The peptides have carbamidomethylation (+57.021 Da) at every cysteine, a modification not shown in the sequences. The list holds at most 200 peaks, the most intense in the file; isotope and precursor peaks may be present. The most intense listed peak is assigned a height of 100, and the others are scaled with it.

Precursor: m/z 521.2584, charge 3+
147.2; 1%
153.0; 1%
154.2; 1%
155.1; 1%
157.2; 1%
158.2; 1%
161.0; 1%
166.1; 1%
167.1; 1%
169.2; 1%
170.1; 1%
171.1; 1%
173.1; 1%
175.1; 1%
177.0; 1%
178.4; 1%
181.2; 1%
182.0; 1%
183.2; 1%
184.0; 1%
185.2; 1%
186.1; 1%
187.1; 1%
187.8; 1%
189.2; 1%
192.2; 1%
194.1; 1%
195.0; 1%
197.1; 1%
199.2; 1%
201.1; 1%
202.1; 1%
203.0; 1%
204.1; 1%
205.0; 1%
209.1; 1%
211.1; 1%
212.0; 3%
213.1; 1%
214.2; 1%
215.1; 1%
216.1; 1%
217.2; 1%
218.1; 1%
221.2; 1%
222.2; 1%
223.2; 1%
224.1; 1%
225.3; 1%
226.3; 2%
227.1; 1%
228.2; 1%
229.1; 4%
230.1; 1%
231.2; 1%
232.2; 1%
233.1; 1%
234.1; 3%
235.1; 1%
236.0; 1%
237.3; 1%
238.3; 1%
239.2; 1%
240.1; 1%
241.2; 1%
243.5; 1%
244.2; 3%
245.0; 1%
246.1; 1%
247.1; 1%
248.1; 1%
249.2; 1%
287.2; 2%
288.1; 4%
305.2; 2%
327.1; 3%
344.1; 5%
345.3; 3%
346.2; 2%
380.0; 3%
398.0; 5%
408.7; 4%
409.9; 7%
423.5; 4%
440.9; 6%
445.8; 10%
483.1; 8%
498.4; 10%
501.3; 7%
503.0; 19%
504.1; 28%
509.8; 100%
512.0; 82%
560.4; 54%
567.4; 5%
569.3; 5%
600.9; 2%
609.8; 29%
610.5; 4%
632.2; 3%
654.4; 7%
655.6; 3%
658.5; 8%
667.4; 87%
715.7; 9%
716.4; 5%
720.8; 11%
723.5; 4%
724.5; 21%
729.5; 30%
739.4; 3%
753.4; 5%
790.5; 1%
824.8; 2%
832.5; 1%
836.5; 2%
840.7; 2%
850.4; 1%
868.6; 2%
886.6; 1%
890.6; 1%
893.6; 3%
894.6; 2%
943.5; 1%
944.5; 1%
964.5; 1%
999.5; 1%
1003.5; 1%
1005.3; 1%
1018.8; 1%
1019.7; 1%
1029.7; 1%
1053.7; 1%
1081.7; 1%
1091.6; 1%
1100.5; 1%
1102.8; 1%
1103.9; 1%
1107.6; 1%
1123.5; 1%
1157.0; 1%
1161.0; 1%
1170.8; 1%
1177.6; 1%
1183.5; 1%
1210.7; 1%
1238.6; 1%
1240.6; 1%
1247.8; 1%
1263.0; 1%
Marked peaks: [(212.0, "b2-NH3"), (229.1, "b2"), (234.1, "y2"), (288.1, "y3-NH3"), (327.1, "b3-NH3"), (344.1, "b3"), (445.8, "y8^2+ or b8-H2O^2+"), (498.4, "b9^2+"), (509.8, "y9^2+"), (560.4, "y10^2+"), (567.4, "y5"), (600.9, "y11-H2O^2+"), (609.8, "y11^2+"), (654.4, "y6"), (655.6, "y6 13C"), (658.5, "y12-H2O^2+"), (667.4, "y12^2+"), (715.7, "y13-H2O^2+ or y13-NH3^2+"), (724.5, "y13^2+"), (753.4, "y7")]
Suggested sequence: NNDVTQHVSYVASK (confident)
Modifications: none | Elemental formula: C66H104N20O24 | Monoisotopic mass: 1560.7532 Da | Precursor mass error: +0.1 ppm | Explained intensity: 55% | Backbone bonds with an ion: 9 of 13 | Organism: Staphylococcus aureus | Neutral mass: 1560.753 Da

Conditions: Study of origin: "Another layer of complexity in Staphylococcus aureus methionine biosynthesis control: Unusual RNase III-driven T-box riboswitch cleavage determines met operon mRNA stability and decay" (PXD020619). Sampled organism(s): Staphylococcus aureus subsp. aureus str. Newman. Sample details: strain: Newman; material: cells; medium: chemically defined medium without methionine; treatment: methionine addition after methionine deprivation; dose: 10 mM methionine. The protease here was trypsin. Fragment tolerance: 0.5 m/z.